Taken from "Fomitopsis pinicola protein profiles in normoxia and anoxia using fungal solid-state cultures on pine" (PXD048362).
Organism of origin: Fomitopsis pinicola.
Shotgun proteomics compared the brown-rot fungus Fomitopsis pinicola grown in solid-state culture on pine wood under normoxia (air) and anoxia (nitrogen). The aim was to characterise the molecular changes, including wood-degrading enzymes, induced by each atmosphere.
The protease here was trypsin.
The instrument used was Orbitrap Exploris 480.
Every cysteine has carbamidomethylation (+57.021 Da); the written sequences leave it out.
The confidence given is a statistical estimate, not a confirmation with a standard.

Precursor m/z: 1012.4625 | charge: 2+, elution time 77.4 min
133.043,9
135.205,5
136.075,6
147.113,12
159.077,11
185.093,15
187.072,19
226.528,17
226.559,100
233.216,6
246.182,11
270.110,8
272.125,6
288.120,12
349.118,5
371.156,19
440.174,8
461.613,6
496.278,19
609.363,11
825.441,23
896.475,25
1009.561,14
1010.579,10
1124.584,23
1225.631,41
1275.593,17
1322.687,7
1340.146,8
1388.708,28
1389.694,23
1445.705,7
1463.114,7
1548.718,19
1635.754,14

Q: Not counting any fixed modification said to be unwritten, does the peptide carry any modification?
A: No, none.

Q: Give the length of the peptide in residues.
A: A total of 18 residues.

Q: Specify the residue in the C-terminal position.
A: Lysine, K.

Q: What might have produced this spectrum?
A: GETTSCYTDLASELSYVK
Confidence in the match: firm

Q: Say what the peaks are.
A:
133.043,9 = Imm-C(cam)
135.205,5 = unassigned
136.075,6 = Imm-Y
147.113,12 = y1
159.077,11 = a2
185.093,15 = unassigned
187.072,19 = b2
226.528,17 = unassigned
226.559,100 = unassigned
233.216,6 = unassigned
246.182,11 = y2
270.110,8 = b3-H2O
272.125,6 = unassigned
288.120,12 = b3
349.118,5 = internal-TSC
371.156,19 = b4-H2O
440.174,8 = unassigned
461.613,6 = unassigned
496.278,19 = y4
609.363,11 = y5
825.441,23 = y7
896.475,25 = y8
1009.561,14 = y9
1010.579,10 = unassigned
1124.584,23 = y10
1225.631,41 = y11
1275.593,17 = unassigned
1322.687,7 = unassigned
1340.146,8 = unassigned
1388.708,28 = y12
1389.694,23 = unassigned
1445.705,7 = unassigned
1463.114,7 = unassigned
1548.718,19 = y13
1635.754,14 = y14

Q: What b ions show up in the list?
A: b2 and b3.

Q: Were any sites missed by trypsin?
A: Count: 0.

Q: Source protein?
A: cellulase (FOMPIDRAFT_100175, S8EE09, Fomitopsis schrenkii), residues 272 to 289.